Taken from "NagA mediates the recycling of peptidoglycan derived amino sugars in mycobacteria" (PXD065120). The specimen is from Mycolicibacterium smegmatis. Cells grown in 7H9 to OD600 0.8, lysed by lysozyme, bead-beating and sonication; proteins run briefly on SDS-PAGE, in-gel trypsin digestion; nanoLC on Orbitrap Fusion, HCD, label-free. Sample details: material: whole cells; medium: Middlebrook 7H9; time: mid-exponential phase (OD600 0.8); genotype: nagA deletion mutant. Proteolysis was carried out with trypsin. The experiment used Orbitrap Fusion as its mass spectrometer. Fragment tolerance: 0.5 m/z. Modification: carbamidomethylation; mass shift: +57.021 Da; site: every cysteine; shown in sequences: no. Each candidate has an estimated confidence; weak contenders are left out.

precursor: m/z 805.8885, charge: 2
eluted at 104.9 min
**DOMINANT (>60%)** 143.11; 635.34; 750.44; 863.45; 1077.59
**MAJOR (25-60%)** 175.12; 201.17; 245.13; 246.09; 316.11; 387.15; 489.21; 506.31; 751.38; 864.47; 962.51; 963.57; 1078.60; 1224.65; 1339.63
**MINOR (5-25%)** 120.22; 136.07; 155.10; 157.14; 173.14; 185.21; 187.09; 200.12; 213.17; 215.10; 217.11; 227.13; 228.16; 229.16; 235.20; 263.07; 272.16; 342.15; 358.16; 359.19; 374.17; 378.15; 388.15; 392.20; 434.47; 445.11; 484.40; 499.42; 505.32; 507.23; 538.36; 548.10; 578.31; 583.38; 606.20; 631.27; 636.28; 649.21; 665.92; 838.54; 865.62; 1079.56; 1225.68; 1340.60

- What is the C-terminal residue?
  Residue: arginine (R).

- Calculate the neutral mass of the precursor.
  1609.762 Da, i.e. (m/z − 1.00728) × 2.

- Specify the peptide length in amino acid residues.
  Number of residues: 14.

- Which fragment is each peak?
  120.22 immonium F
143.11 b2
157.14 y1-H2O
175.12 y1
229.16 y2-NH3
272.16 b3
342.15 y3-NH3
359.19 y3
387.15 b4
506.31 y4
507.23 y4 iso1
631.27 b6-H2O
635.34 y5
636.28 y5 iso1
649.21 b6
750.44 y6
751.38 y6 iso1
863.45 y7
864.47 y7 iso1
962.51 y8
963.57 y8 iso1
1077.59 y9
1078.60 y9 iso1
1224.65 y10
1225.68 y10 iso1
1339.63 y11
1340.60 y11 iso1

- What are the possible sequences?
  AAEDFDVIDEFIAR
Probability correct: 99%
Alternatives: -

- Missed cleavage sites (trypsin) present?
  There are none.